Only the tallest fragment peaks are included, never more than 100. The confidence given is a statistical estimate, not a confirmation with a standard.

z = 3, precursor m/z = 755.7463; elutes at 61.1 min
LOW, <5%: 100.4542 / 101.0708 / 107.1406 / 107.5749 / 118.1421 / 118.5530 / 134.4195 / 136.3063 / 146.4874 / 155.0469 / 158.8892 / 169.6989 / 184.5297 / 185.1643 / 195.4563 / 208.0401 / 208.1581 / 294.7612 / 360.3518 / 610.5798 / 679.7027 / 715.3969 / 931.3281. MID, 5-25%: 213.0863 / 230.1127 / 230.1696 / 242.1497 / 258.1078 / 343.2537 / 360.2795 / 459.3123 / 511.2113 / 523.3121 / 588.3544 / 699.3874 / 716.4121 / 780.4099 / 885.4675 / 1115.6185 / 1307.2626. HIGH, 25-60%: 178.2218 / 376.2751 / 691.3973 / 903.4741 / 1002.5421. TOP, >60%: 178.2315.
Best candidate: [TMT6plex]-LW[Trp->Kynurenin]GTPDVIQEIQEM[Oxidation]K[TMT6plex]
Est. probability: 0.85
Could also be: none
Calculated mass: 2264.2128 Da; Source protein: Solute carrier family 2, facilitated glucose transporter member 3 (Slc2a3, Q07647); Residues: 229-243; Taxon: Rattus norvegicus; Neutral mass: 2264.217 Da; Residues whose order the peaks leave open: W2-T4, P5-D6, Q9-I11, Q12-E13
Peak identities:
101.0708 immonium Q
230.1696 intact tag
343.2537 b1
376.2751 y1
459.3123 y2-CH4SO
523.3121 y2
588.3544 y3-CH4SO
691.3973 b4
716.4121 y4-CH4SO
780.4099 y4
885.4675 b6-H2O
903.4741 b6
1002.5421 b7
1115.6185 b8

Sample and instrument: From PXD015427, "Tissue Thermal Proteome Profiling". The biological source of the sample is Rattus norvegicus. The peptides result from digestion with trypsin. Data were collected with HCD fragmentation on Q Exactive.